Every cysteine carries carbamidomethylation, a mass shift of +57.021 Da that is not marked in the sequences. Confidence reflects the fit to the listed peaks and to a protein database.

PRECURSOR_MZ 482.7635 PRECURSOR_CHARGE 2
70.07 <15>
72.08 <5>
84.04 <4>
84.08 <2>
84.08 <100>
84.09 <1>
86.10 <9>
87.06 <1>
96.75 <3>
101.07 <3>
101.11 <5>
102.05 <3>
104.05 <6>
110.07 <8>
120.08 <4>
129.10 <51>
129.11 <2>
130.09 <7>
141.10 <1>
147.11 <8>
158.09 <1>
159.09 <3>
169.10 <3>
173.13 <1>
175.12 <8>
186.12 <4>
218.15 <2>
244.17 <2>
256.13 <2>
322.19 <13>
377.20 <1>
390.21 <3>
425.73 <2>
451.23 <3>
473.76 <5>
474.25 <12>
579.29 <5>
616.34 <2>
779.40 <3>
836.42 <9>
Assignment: KGSIQEFR (firm, 99%)
Monoisotopic mass: 963.5138 Da; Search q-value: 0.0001
Identified fragments:
m/z 175.12: y1
m/z 322.19: y2
m/z 451.23: y3
m/z 579.29: y4
m/z 779.40: y6
m/z 836.42: y7
m/z 186.12: b2
m/z 158.09: y1-NH3
m/z 169.10: b2-NH3
m/z 256.13: b3-NH3
m/z 101.11: a1
m/z 473.76: precursor-H2O++
m/z 474.25: precursor-NH3++
m/z 84.04: imm E-H2O
m/z 84.08: imm K-NH3
m/z 86.10: imm L/I
m/z 101.07: imm Q
m/z 102.05: imm E
m/z 120.08: imm F
m/z 129.11: imm R

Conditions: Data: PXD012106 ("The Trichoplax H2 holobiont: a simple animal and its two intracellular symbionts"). Organism(s): Trichoplax sp. H2. Recorded for this sample: material: whole animals. Cleaved with trypsin. Precursors were fragmented using HCD; instrument: Q Exactive.